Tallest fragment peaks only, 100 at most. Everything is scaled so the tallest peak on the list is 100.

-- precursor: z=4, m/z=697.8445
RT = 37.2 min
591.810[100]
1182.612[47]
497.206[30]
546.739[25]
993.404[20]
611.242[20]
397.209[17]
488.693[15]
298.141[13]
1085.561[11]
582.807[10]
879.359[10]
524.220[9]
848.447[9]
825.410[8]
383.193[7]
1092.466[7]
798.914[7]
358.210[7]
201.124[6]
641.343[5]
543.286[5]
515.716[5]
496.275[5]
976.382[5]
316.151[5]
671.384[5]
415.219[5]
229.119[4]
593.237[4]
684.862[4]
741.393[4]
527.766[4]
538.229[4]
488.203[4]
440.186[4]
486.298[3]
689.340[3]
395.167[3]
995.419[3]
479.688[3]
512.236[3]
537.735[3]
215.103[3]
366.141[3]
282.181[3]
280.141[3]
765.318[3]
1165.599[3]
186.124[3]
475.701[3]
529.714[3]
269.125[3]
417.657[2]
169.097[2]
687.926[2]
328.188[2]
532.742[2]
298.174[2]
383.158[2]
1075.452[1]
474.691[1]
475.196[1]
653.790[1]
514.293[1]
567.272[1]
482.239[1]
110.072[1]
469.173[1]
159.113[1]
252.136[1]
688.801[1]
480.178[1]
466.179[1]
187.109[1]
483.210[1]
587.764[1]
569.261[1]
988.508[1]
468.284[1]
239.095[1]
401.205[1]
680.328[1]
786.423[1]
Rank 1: AAHDESPGNNVVDISVPPTTDGQKPNK at M+1
Match confidence: 0.90
Other contenders: none
Mods: none
Monoisotopic mass: 2786.3471 Da
Matched intensity: 84%
Bonds covered: 18 of 26
Source protein: Ras-related protein Rab-11B (RAB11B, Q15907)
Neutral mass: 2787.349 Da (M+1 peak)
Residues the ladder does not order: A1-H3, E5-S6, P7-G8, G22-Q23, P25-K27
Fragment matches: 358.210: y3 | 486.298: y4 | 671.384: y6 | 786.423: y7 | 988.508: y9 | 1085.561: y10 | 543.286: y10²⁺ | 1182.612: y11 | 591.810: y11²⁺ | 641.343: y12²⁺ | 684.862: y13²⁺ | 741.393: y14²⁺ | 798.914: y15²⁺ | 848.447: y16²⁺ | 280.141: b3 | 395.167: b4 | 611.242: b6 | 765.318: b8 | 383.158: b8²⁺ | 879.359: b9 | 440.186: b9²⁺ | 993.404: b10 | 497.206: b10²⁺ | 1092.466: b11 | 546.739: b11²⁺ | 653.790: b13²⁺ | 1165.599: y11-NH3 | 582.807: y11-H2O²⁺ | 593.237: b6-H2O | 976.382: b10-NH3 | 488.203: b10-H2O²⁺ | 488.693: b10-NH3²⁺ | 1075.452: b11-NH3 | 537.735: b11-H2O²⁺ | 538.229: b11-NH3²⁺ | 587.764: b12-NH3²⁺ | 159.113: internal SV-CO | 169.097: internal SV-H2O | 187.109: internal SV | 201.124: internal IS | 215.103: internal VD | 229.119: internal DI | 269.125: internal PGN | 298.141: internal DIS-H2O | 316.151: internal DIS | 328.188: internal VDI | 397.209: internal PPTT | 415.219: internal VDIS | 482.239: internal PGNNV | 512.236: internal PPTTD | 569.261: internal PPTTDG | 110.072: Imm-H

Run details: Sampled organism(s): Homo sapiens. Proteins were proteolysed with trypsin. Which fragmentation method? HCD.